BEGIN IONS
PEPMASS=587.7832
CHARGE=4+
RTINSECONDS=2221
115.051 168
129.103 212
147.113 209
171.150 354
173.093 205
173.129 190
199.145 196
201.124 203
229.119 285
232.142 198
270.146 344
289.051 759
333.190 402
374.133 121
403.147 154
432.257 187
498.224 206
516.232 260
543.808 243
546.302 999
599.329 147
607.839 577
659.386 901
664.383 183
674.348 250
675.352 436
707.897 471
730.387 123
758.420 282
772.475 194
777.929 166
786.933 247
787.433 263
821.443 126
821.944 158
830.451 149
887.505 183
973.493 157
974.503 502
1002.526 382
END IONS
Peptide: [+42.0106]-SC[+57.0215]IDGNSGTSIQSLRPHSYVK
Reliability: probable, 90%
Mods: acetylation on the N-terminus and carbamidomethylation on C2 | Formula: C98H158N30O35S | Theoretical neutral mass: 2347.1227 Da | Precursor mass error: -8.1 ppm | Bond coverage: 10 of 20 | Source protein: 1-acylglycerol-3-phosphate O-acyltransferase ABHD5 (ABHD5, Q8WTS1) | Organism: Homo sapiens | Measured neutral mass: 2347.104 Da | Stretches of unproven order: S1-I3, D4-N6, S13-R15, P16-V20
Ion assignments: 607.84: y10²⁺ | 707.90: y12²⁺ | 758.42: y13²⁺ | 787.43: y14²⁺ 13C | 786.93: y14²⁺ | 543.81: y9²⁺ | 129.10: y1-H2O | 147.11: y1 | 664.38: y11²⁺ | 777.93: y14-H2O²⁺ | 821.94: y15-H2O²⁺ 13C | 973.49: y18²⁺ | 830.45: y15²⁺ | 599.33: y10-NH3²⁺ | 821.44: y15-H2O²⁺ | 730.39: y6 | 374.13: internal-DGNS

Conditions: This sample is of Homo sapiens origin. The protease here was trypsin. Fragmentation type: HCD.